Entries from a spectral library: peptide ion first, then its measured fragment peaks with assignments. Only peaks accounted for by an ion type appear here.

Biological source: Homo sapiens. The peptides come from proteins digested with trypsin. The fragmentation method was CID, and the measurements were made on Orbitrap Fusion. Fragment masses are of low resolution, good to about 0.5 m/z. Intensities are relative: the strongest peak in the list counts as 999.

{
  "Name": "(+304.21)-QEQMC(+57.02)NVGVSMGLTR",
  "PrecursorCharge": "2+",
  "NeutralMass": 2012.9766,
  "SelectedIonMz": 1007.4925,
  "mz": [433.32, 446.45, 562.28, 577.21, 647.32, 662.56, 664.29, 665.27, 690.35, 691.41, 763.53, 820.48, 919.56, 981.54, 982.57, 998.75, 1033.61, 1095.50, 1166.56, 1193.62, 1194.58, 1195.61, 1251.59, 1324.62, 1325.61, 1350.67, 1351.67, 1435.70, 1437.63, 1452.72, 1453.70, 1550.68, 1563.69, 1568.79, 1581.78, 1582.75, 1839.79, 1840.86],
  "intensity": [205, 97, 306, 117, 95, 77, 690, 125, 415, 105, 120, 877, 271, 257, 98, 999, 336, 358, 143, 612, 875, 188, 345, 488, 202, 571, 267, 84, 121, 502, 100, 106, 95, 97, 609, 235, 223, 136],
  "assignment": ["b1", "y4", "b2", "y5", "y6-NH3", "a3", "y6", "y6 13C", "b3", "b3 13C", "y7", "y8", "y9", "b5", "b5 13C", "precursor-H2O++", "y10", "b6", "a7", "y11", "b7", "b7 13C", "b8", "y12", "y12 13C", "b9", "b9 13C", "y13-NH3", "b10", "y13", "y13 13C", "b11-H2O", "y14-H2O", "b11", "y14", "y14 13C", "b14", "b14 13C"]
}
Estimated confidence: 99%

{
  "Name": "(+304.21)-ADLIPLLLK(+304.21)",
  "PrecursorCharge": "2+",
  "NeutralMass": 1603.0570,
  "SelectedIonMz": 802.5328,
  "mz": [451.28, 452.08, 491.29, 564.43, 565.39, 586.36, 604.39, 677.46, 699.53, 717.47, 718.43, 772.54, 790.62, 791.65, 793.65, 814.57, 887.67, 888.65, 927.58, 928.66, 1000.81, 1040.72, 1041.61, 1113.82, 1153.83, 1154.77],
  "intensity": [837, 53, 176, 452, 78, 47, 221, 174, 74, 868, 144, 76, 301, 92, 224, 224, 999, 230, 156, 61, 78, 379, 72, 160, 281, 91],
  "assignment": ["y1", "y1 13C", "b2", "y2", "y2 13C", "b3-H2O", "b3", "y3", "b4-H2O", "b4", "b4 13C", "y4-H2O", "y4", "y4 13C", "precursor-H2O++", "b5", "y5", "y5 13C", "b6", "b6 13C", "y6", "b7", "b7 13C", "y7", "b8", "b8 13C"]
}
Estimated confidence: 95%

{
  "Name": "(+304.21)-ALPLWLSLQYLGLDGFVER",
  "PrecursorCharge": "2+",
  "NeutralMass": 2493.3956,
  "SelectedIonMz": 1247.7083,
  "mz": [489.39, 607.40, 885.67, 892.57, 998.75, 1168.53, 1169.52, 1180.78, 1198.96, 1296.68, 1297.86, 1409.77, 1489.96, 1496.89, 1888.19, 1889.20],
  "intensity": [825, 999, 466, 491, 449, 624, 472, 472, 724, 548, 447, 466, 421, 710, 545, 492],
  "assignment": ["b2", "y5", "b5", "y8", "b6", "y10", "y10 13C", "b8-H2O", "b8", "y11", "y11 13C", "y12", "b10", "y13", "b14", "b14 13C"]
}
Estimated confidence: 99%

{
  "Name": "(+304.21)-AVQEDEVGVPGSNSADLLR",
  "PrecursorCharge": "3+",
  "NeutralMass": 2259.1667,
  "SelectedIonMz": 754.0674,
  "mz": [288.24, 488.85, 515.47, 538.45, 564.89, 566.94, 593.50, 603.42, 616.47, 643.10, 674.46, 875.46, 932.49, 976.54, 977.42, 1012.56, 1029.59, 1030.55, 1043.75, 1075.62, 1185.71, 1186.62, 1231.72, 1232.73],
  "intensity": [28, 129, 810, 243, 64, 970, 46, 61, 944, 38, 52, 27, 30, 77, 25, 33, 999, 431, 149, 30, 38, 32, 273, 148],
  "assignment": ["y2", "b6++", "y10++", "b7++", "y11++", "b8++", "y12++", "b3", "b9++", "y13++", "y6", "y8", "y9", "b6", "b6 13C", "y10-NH3", "y10", "y10 13C", "b18++", "b7", "y12", "y12 13C", "b9", "b9 13C"]
}
Estimated confidence: 99%

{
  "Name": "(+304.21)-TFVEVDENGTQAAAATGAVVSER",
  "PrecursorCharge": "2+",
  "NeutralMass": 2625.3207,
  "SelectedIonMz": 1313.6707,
  "mz": [553.29, 652.38, 717.37, 781.53, 818.39, 880.54, 889.56, 960.56, 995.61, 1031.59, 1102.48, 1124.71, 1230.67, 1238.52, 1295.67, 1296.67, 1388.74, 1389.75, 1502.70, 1524.59, 1595.83, 1613.81, 1631.87, 1632.87, 1666.80, 1737.95, 1738.78, 1746.86, 1747.94, 1808.90, 1845.84, 1974.89],
  "intensity": [205, 244, 231, 384, 256, 427, 362, 568, 999, 363, 320, 291, 162, 188, 500, 197, 316, 207, 354, 378, 230, 175, 830, 239, 374, 335, 184, 454, 233, 239, 444, 249],
  "assignment": ["b2", "b3", "y7", "b4", "y8", "b5", "y9", "y10", "b6", "y11", "y12", "b7", "y13", "b8", "b9", "b9 13C", "y15", "y15 13C", "y16", "b11", "b12", "y17-H2O", "y17", "y17 13C", "b13", "b14", "b14 13C", "y18", "y18 13C", "b15", "y19", "y20"]
}
Estimated confidence: 99%